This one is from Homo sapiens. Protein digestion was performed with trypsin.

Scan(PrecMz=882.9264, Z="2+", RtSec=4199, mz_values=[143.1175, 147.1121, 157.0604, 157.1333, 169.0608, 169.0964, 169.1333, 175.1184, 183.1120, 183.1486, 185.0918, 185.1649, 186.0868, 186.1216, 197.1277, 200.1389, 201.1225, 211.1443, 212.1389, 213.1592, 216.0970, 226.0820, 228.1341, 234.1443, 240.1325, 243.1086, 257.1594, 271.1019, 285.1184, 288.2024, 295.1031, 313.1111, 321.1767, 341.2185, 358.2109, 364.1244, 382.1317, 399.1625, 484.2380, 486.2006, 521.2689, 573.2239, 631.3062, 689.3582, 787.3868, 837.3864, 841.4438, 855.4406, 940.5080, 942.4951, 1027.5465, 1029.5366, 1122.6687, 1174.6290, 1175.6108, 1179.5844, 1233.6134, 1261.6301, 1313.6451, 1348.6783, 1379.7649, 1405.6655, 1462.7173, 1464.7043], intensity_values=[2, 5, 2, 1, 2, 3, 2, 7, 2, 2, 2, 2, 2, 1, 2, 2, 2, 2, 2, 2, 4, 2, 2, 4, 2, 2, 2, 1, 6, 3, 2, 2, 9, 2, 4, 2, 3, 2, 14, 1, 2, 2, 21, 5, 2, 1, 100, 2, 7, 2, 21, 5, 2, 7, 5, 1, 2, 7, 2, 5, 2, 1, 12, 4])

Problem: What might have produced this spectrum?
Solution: SSQGGSSFSVPIFYSSK (near certain, 99%)

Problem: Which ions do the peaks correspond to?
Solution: y1 147.1121; b2-H2O 157.0604; int(VP-CO) 169.1333; int(PI-CO) 183.1486; int(QG) 186.0868; int(VP) 197.1277; int(PI) 211.1443; int(SQ) 216.0970; y2 234.1443; int(QGG) 243.1086; b3-H2O 285.1184; y3 321.1767; int(PIF) 358.2109; b5-H2O 399.1625; y4 484.2380; b6-H2O 486.2006; b7-H2O 573.2239; y5 631.3062; y15-NH3^2 787.3868; y7 841.4438; y8 940.5080; y9 1027.5465; y11 1261.6301; y12 1348.6783; y14 1462.7173

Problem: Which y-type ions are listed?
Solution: y1, y2, y3, y4, y5, y7, y8, y9, y11, y12 and y14.

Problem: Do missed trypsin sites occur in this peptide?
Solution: No, none.